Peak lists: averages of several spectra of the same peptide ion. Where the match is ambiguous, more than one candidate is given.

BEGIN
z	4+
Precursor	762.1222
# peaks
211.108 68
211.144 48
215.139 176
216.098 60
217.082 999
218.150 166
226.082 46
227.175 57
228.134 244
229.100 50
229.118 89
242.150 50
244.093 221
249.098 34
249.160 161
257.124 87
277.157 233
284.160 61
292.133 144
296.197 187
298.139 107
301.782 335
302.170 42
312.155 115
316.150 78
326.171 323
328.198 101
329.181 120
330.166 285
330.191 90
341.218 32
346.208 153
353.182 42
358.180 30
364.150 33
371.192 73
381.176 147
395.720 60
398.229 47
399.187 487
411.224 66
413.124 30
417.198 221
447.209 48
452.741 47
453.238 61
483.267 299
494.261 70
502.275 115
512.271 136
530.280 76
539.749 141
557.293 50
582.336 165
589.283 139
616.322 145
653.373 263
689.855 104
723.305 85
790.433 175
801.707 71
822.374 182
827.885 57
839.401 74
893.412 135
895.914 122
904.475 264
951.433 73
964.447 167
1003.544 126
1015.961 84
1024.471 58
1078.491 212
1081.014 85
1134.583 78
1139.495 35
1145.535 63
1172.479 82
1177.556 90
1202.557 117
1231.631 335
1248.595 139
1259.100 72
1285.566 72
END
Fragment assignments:
y2 +AK 218.15
y3 +Q 346.21
y4 +H 483.27
y5 +V 582.34
y6 +A 653.37
y7 +H 790.43
y7^2 395.72
y8 +N 904.48
y8^2 452.74
y9 +V 1003.54
y9^2 502.28
y10 +M 1134.58
y11 +P 1231.63
y11^2 616.32
y12^2 +F 689.86
y15^2 +HC[+57.0215]D 895.91
y20^3 801.71
y21^3 +L 839.40
b2 +TD 217.08
b3 +L 330.17
b4 +S 417.20
b5 +L 530.28
y3-H2O 328.20
y3-NH3 329.18
y16-NH3^2 951.43
b3-H2O 312.16
b4-H2O 399.19
b5-H2O 512.27
int NE-CO 216.10
int NE-H2O 226.08
int LL 227.18
int LN 228.13
int PM 229.10
int DL 229.12
int LQ 242.15
int NE 244.09
int QQ 257.12
int DLS-H2O 298.14
int DLS 316.15
int LLN 341.22
int ELQ-H2O 353.18
int ELQ 371.19
int HC[+57.0215]D 413.12
Candidate sequences:
#1 TDLSLLNELQQHC[+57.0215]DFPMVNHAVHQAK (99%)
Organism: Escherichia coli; Order taken from the database: T1-D2, N7-Q11, H12-D14, A25-K26

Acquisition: The specimen is from Escherichia coli. Fragmentation used: HCD.